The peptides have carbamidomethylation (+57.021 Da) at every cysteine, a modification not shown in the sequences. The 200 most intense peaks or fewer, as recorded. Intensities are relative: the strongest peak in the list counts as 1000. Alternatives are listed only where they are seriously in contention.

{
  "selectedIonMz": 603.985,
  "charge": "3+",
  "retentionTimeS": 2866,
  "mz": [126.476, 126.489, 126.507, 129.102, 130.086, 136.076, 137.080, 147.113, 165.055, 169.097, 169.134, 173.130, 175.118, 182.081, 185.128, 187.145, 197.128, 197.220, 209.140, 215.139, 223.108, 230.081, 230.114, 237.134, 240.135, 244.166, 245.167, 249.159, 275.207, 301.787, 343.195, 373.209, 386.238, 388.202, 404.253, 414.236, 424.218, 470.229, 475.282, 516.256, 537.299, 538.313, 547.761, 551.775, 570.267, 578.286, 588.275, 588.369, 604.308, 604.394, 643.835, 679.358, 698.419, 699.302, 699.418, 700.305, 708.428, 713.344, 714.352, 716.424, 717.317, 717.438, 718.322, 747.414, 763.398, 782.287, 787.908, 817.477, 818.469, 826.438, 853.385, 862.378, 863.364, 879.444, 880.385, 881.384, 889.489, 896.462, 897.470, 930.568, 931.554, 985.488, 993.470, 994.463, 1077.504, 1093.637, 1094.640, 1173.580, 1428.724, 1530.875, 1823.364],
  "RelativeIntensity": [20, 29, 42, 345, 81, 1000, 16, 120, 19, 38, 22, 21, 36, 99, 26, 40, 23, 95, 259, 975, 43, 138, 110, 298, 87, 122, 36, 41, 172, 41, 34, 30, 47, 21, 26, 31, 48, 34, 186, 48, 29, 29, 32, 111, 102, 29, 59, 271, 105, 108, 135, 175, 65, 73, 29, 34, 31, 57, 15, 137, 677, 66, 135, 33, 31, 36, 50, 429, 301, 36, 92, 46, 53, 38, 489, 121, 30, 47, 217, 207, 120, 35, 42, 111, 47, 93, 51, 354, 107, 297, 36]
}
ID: HVSYTEYLTQLAEKK
Confidence in the match: 99%
Chemical formula: C82H128N20O26; Monoisotopic mass: 1808.9309 Da; Bond coverage: 11 of 14; From protein: Hyaluronan/mRNA-binding protein domain-containing protein (SMACR_05296, A0A8S8ZNC7); Species: Sordaria macrospora; Neutral mass: 1808.933 Da; Residues whose order the peaks leave open: H1-V2, S3-T5
Peak identities: 129.10 (y_1-H2O) | 130.09 (y_1-NH3) | 136.08 (Y immonium) | 137.08 (Y immonium isotope) | 147.11 (y_1) | 185.13 (internal LA) | 187.15 (internal LT-CO) | 197.13 (internal LT-H2O) | 209.14 (a_2) | 215.14 (internal LT) | 230.11 (internal TQ) | 237.13 (b_2) | 275.21 (y_2) | 343.20 (internal LTQ) | 386.24 (y_3-H2O) | 404.25 (y_3) | 414.24 (internal TQLA) | 475.28 (y_4) | 538.31 (y_9-H2O(2+)) | 547.76 (b_9(2+)) | 570.27 (b_5-H2O) | 588.28 (b_5) | 588.37 (y_5) | 698.42 (y_6-H2O) | 699.30 (b_6-H2O) | 699.42 (y_6-H2O isotope) | 700.31 (b_6-H2O isotope) | 716.42 (y_6) | 717.32 (b_6) | 718.32 (b_6 isotope) | 817.48 (y_7) | 862.38 (b_7-H2O) | 880.39 (b_7) | 881.38 (b_7 isotope) | 930.57 (y_8) | 993.47 (b_8) | 1093.64 (y_9) | 1094.64 (y_9 isotope)

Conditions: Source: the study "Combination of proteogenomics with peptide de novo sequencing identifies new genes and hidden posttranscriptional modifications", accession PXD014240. Species: Sordaria macrospora. Recorded for this sample: strain: R19027 (wild type); genotype: wild type; genome: PRJNA391581; material: mycelium; time: 7 days; medium: BMM liquid medium; method: trypsin digestion, pH 8. The proteins were cleaved with trypsin.